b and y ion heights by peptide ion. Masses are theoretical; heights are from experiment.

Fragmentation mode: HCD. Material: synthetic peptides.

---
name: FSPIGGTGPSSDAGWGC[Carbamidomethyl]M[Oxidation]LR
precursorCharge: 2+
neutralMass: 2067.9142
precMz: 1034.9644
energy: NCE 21
peak_list:
  175.119: 4  # y1
  332.160: 3  # b3
  435.238: 1  # y3
  445.245: 6  # b4
  502.266: 5  # b5
  559.287: 4  # b6
  595.269: 2  # y4
  652.291: 12  # y5
  660.335: 8  # b7
  717.357: 5  # b8
  784.335: 3  # y15 2+
  812.846: 12  # y16 2+
  838.370: 3  # y6
  869.388: 2  # y17 2+
  895.391: 7  # y7
  901.441: 1  # b10
  917.914: 100  # y18 2+
  961.430: 4  # y19 2+
  966.428: 7  # y8
  988.473: 2  # b11
  1081.455: 2  # y9
  1103.500: 4  # b12
  1168.487: 3  # y10
  1174.537: 3  # b13
  1352.572: 10  # y12
  1409.594: 13  # y13
  1417.638: 4  # b15
  1510.641: 2  # y14
  1567.663: 5  # y15
  1624.684: 10  # y16

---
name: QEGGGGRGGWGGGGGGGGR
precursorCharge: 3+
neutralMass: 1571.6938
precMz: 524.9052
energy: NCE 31
peak_list:
  175.119: 3  # y1
  202.106: 3  # y5 2+
  230.617: 4  # y6 2+
  258.108: 6  # b2
  259.128: 4  # y7 2+
  289.162: 4  # y3
  316.149: 1  # y9 2+
  346.183: 8  # y4
  403.205: 12  # y5
  460.226: 15  # y6
  517.248: 13  # y7
  572.771: 6  # y14 2+
  574.269: 16  # y8
  601.282: 11  # y15 2+
  629.793: 15  # y16 2+
  631.291: 23  # y9
  658.304: 100  # y17 2+
  722.825: 15  # y18 2+
  931.413: 2  # y12

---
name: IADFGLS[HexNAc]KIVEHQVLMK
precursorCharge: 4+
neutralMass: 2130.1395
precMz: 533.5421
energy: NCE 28
peak_list:
  147.113: 19  # y1
  185.128: 100  # b2
  278.153: 23  # y2
  300.155: 64  # b3
  378.215: 10  # y6 2+
  391.237: 24  # y3
  442.737: 3  # y7 2+
  447.224: 3  # b4
  490.306: 12  # y4
  492.271: 8  # y8 2+
  504.245: 11  # b5
  548.813: 5  # y9 2+
  611.338: 3  # y14 3+
  612.860: 9  # y10 2+
  617.329: 2  # b6
  618.364: 16  # y5
  649.680: 6  # y15 3+
  673.359: 8  # y16 3+
  755.423: 25  # y6
  884.466: 24  # y7
  983.534: 23  # y8
  1096.618: 16  # y9
  1224.713: 5  # y10

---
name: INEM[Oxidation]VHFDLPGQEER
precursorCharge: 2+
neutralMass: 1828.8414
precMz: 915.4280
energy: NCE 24
peak_list:
  175.119: 17  # y1
  228.134: 3  # b2
  304.162: 20  # y2
  357.177: 7  # b3
  433.204: 7  # y3
  504.212: 17  # b4
  603.281: 17  # b5
  614.291: 17  # y10 2+
  618.284: 7  # y5
  663.826: 3  # y11 2+
  715.337: 100  # y6
  737.343: 17  # y12 2+
  740.340: 33  # b6
  801.865: 27  # y13 2+
  828.421: 57  # y7
  858.886: 20  # y14 2+
  887.408: 27  # b7
  943.448: 43  # y8
  1002.435: 37  # b8
  1090.516: 43  # y9
  1115.519: 47  # b9
  1227.575: 53  # y10
  1326.644: 10  # y11
  1526.694: 7  # b13

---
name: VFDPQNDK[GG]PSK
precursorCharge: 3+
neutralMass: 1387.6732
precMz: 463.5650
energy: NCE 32
peak_list:
  147.113: 16  # y1
  234.145: 20  # y2
  247.144: 16  # b2
  287.171: 2  # y4 2+
  331.198: 70  # y3
  362.171: 15  # b3
  459.224: 2  # b4
  465.736: 2  # y7 2+
  514.262: 100  # y8 2+
  571.775: 9  # y9 2+
  573.336: 29  # y4
  688.362: 17  # y5
  802.405: 42  # y6
  930.464: 12  # y7
  1027.517: 15  # y8

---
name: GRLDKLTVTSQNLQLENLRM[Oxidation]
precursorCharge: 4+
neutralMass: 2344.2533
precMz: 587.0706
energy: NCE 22
peak_list:
  166.053: 4  # y1
  275.144: 1  # y4 2+
  322.154: 6  # y2
  339.666: 3  # y5 2+
  396.208: 12  # y6 2+
  400.563: 1  # b11 3+
  435.238: 4  # y3
  438.577: 18  # b12 3+
  442.272: 4  # b8 2+
  460.237: 7  # y7 2+
  476.272: 26  # b13 3+
  492.795: 4  # b9 2+
  516.779: 5  # y8 2+
  518.958: 11  # b14 3+
  536.311: 4  # b10 2+
  549.281: 19  # y4
  556.653: 11  # b15 3+
  599.667: 2  # b16 3+
  600.341: 20  # b11 2+
  657.362: 100  # b12 2+
  675.376: 3  # b18 3+
  678.324: 34  # y5
  713.904: 27  # b13 2+
  727.410: 7  # b19 3+
  777.934: 32  # b14 2+
  791.408: 39  # y6
  834.476: 5  # b15 2+
  898.997: 1  # b16 2+
  919.467: 15  # y7

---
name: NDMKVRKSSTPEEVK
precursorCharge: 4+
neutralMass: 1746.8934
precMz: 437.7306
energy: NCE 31
peak_list:
  147.113: 35  # y1
  230.077: 19  # b2
  246.181: 49  # y2
  301.163: 100  # y5 2+
  361.118: 4  # b3
  375.224: 20  # y3
  383.201: 3  # b10 3+
  415.552: 2  # b11 3+
  458.566: 4  # b12 3+
  480.258: 5  # b8 2+
  502.767: 3  # y9 2+
  504.266: 48  # y4
  506.948: 22  # y13 3+
  523.774: 4  # b9 2+
  545.291: 27  # y14 3+
  574.298: 28  # b10 2+
  601.319: 94  # y5
  630.351: 12  # y11 2+
  687.346: 9  # b12 2+
  694.399: 10  # y12 2+
  744.382: 4  # b6
  751.867: 5  # b13 2+

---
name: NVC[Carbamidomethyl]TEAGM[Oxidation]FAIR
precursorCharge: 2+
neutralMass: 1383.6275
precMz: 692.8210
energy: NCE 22
peak_list:
  175.119: 15  # y1
  214.119: 48  # b2
  288.203: 11  # y2
  359.240: 7  # y3
  374.149: 30  # b3
  475.197: 8  # b4
  506.309: 9  # y4
  586.265: 100  # y10 2+
  604.240: 9  # b5
  635.800: 8  # y11 2+
  653.344: 5  # y5
  675.277: 13  # b6
  710.365: 40  # y6
  732.298: 1  # b7
  781.403: 39  # y7
  879.333: 3  # b8
  910.445: 26  # y8
  1011.493: 39  # y9
  1026.402: 2  # b9
  1097.439: 4  # b10
  1171.523: 59  # y10
  1210.523: 4  # b11

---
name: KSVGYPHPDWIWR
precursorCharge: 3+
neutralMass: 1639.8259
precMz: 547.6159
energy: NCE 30
peak_list:
  175.119: 15  # y1
  216.134: 5  # b2
  315.203: 2  # b3
  361.198: 7  # y2
  385.203: 15  # b7 2+
  436.724: 65  # y6 2+
  474.282: 6  # y3
  491.243: 9  # b9 2+
  505.254: 8  # y7 2+
  535.287: 14  # b5
  553.780: 52  # y8 2+
  584.283: 2  # b10 2+
  632.340: 13  # b6
  635.312: 6  # y9 2+
  640.825: 2  # b11 2+
  660.362: 29  # y4
  663.823: 35  # y10 2+
  713.357: 37  # y11 2+
  756.873: 100  # y12 2+
  769.399: 27  # b7
  775.389: 14  # y5
  872.441: 76  # y6
  1009.500: 6  # y7
  1106.553: 21  # y8
  1326.638: 2  # y10